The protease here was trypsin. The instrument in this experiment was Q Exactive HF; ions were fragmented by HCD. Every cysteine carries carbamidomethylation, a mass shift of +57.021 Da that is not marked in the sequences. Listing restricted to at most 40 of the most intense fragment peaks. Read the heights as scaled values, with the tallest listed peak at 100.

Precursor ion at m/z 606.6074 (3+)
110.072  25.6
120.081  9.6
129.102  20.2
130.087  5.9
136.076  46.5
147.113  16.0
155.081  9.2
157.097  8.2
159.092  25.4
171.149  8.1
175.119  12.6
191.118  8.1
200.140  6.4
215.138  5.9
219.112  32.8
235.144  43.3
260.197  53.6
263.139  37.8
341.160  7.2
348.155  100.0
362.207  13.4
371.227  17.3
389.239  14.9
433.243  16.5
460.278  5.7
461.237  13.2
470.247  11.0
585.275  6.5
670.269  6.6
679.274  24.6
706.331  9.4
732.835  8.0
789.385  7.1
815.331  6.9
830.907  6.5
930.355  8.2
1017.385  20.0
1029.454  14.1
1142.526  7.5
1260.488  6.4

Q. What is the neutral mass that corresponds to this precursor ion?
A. Using (m/z − 1.00728) × 3, the mass is 1816.800 Da.

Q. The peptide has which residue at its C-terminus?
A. Residue: arginine (R).

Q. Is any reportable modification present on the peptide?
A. No modifications to list.

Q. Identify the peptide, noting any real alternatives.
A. YVVVPGWSDDDDSAHR
Confidence: 99%
Close rivals: none

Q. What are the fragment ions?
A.
imm H 110.072
imm Y 136.076
PG internal 155.081
imm W 159.092
y1 175.119
a2 235.144
b2 263.139
PGW internal 341.160
b3 362.207
y4 470.247
y5 585.275
y12-H2O^2 670.269
y12^2 679.274
y7 815.331
y8 930.355
y9 1017.385
y11 1260.488

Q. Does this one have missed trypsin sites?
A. No missed cleavages.

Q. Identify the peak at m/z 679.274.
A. m/z 679.274 is due to y12^2, that is, the last 12 residues (PGWSDDDDSAHR), charge 2+.